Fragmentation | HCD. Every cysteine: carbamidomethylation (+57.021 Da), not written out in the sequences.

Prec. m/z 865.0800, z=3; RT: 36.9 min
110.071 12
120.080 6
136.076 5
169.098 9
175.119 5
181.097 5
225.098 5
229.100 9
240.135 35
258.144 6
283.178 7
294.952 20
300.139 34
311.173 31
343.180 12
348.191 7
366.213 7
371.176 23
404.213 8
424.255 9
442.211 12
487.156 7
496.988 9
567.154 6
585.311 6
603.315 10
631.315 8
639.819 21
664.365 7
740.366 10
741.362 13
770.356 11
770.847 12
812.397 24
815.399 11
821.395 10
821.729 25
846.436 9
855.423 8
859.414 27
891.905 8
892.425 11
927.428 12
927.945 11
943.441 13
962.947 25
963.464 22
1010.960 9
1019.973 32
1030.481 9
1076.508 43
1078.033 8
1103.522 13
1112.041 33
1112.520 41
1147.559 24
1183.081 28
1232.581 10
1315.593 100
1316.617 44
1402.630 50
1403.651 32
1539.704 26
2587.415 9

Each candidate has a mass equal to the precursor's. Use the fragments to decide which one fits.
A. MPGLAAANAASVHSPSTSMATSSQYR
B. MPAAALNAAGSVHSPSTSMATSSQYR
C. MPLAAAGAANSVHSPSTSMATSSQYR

Answer: B, MPAAALNAAGSVHSPSTSMATSSQYR. b and y ions matched: 13 for A, 23 for B and 14 for C.

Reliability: almost certain
Fragment ions:
m/z 110.071: imm H
m/z 136.076: imm Y
m/z 169.098: internal-PA
m/z 175.119: y1
m/z 225.098: internal-HS
m/z 229.100: b2
m/z 240.135: internal-PAA
m/z 300.139: b3
m/z 311.173: internal-PAAA
m/z 343.180: a4
m/z 371.176: b4
m/z 424.255: internal-PAAAL
m/z 442.211: b5
m/z 631.315: b14-NH3 2+
m/z 639.819: b14 2+
m/z 740.366: b8
m/z 741.362: y6
m/z 770.356: y14 2+
m/z 812.397: y7
m/z 821.395: y25 3+
m/z 821.729: y25 3+ isotope
m/z 859.414: p-NH3 3+
m/z 891.905: y17 2+
m/z 927.428: y18 2+
m/z 943.441: y8
m/z 962.947: y19 2+
m/z 1010.960: y20-H2O 2+
m/z 1019.973: y20 2+
m/z 1030.481: y9
m/z 1076.508: y21 2+
m/z 1103.522: y22-NH3 2+
m/z 1112.041: y22 2+
m/z 1147.559: y23 2+
m/z 1183.081: y24 2+
m/z 1315.593: y12
m/z 1402.630: y13
m/z 1539.704: y14